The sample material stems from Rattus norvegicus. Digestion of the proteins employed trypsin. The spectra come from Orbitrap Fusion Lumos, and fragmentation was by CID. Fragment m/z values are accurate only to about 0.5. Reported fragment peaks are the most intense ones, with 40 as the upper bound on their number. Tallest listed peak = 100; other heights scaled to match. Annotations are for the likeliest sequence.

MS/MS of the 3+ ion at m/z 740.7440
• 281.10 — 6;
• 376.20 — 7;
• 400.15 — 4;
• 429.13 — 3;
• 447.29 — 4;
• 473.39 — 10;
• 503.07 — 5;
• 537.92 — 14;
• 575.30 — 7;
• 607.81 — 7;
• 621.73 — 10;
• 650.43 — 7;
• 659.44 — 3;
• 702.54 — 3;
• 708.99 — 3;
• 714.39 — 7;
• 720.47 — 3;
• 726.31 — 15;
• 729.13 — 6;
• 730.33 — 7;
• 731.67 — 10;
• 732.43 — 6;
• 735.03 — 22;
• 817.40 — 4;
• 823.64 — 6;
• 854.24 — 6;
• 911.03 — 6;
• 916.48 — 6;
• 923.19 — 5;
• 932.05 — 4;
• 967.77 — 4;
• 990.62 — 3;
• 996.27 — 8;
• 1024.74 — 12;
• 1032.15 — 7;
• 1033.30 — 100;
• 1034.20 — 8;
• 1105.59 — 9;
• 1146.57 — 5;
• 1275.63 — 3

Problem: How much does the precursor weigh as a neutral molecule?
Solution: Subtract 1.00728 from the m/z and multiply the result by 3: 2219.210 Da.

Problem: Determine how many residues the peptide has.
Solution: It contains 16 residues.

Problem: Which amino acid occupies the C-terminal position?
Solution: Lysine [K].

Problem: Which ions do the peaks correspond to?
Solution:
376.20  y1 +K[TMT6plex]
447.29  y2 +A
575.30  y3 +Q
473.39  y6++ +TLR
537.92  y7++ +E
702.54  y10++ +VTE
911.03  y14++
400.15  b2 +[TMT6plex]-GL
730.33  b5 +NSE
817.40  b6 +S
916.48  b7 +V
1146.57  b9 +TE
1275.63  b10 +E
823.64  b13++ +TLR
923.19  b15++ +QA
714.39  y4-NH3
735.03  precursor-H2O+++

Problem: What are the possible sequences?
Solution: [TMT6plex]-GLNSESVTEETLRQAK[TMT6plex]
Assignment confidence: high, 99%

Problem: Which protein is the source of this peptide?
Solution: Carbamoyl-phosphate synthase [ammonia], mitochondrial (Cps1, P07756), residues 893 to 908.

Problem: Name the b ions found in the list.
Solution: b2, b5, b6, b7, b9, b10, b13 and b15.

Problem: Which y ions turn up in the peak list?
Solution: y1, y2, y3, y6, y7, y10 and y14.